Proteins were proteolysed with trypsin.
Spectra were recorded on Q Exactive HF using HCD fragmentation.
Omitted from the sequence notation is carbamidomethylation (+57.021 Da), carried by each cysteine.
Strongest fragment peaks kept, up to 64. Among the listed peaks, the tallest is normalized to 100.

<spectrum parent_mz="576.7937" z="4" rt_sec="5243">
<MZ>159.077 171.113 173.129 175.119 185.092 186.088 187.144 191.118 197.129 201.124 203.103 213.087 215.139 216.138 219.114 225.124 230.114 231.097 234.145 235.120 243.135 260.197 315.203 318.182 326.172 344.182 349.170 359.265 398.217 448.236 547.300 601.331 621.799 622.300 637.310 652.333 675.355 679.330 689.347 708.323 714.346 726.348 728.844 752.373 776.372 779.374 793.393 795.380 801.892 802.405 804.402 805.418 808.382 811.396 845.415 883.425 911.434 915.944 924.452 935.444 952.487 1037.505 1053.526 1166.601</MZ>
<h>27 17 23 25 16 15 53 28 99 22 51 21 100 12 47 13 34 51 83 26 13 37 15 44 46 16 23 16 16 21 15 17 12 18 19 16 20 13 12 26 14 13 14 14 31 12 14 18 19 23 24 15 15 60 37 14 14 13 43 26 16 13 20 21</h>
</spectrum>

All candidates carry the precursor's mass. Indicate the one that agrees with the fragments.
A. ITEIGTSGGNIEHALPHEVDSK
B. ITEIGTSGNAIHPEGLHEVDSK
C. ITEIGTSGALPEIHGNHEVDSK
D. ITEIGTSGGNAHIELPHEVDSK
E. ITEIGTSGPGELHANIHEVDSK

Choose D, ITEIGTSGGNAHIELPHEVDSK. Count of matched b and y ions: 10 for A, 9 for B, 9 for C, 13 for D and 9 for E.

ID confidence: 0.99
Fragment matches: 159.077 [int(GT)]; 171.113 [int(IG)]; 186.088 [int(NA)]; 187.144 [a2+]; 197.129 [b2-H2O+]; 203.103 [int(TE-CO)]; 213.087 [int(TE-H2O)]; 215.139 [b2+]; 216.138 [y2-H2O+]; 225.124 [int(EI-H2O)]; 231.097 [int(TE)]; 234.145 [y2+]; 235.120 [int(PH)]; 243.135 [int(EI)]; 326.172 [b3-H2O+]; 344.182 [b3+]; 349.170 [y3+]; 448.236 [y4+]; 652.333 [y11++]; 679.330 [y12-NH3++]; 714.346 [y6+]; 793.393 [y7-H2O+]; 801.892 [y15++]; 811.396 [y7+]; 845.415 [y16++]; 915.944 [y18-NH3++]; 924.452 [y18++]; 1053.526 [y9+]; 1166.601 [y10+]
Probably co-isolated: AFMEQFQPR/2 at m/z 577.28, with 175.119 [y1+]; 219.114 [b2+]; 547.300 [y4+]; 675.355 [y5+]; 804.402 [y6+]; 935.444 [y7+]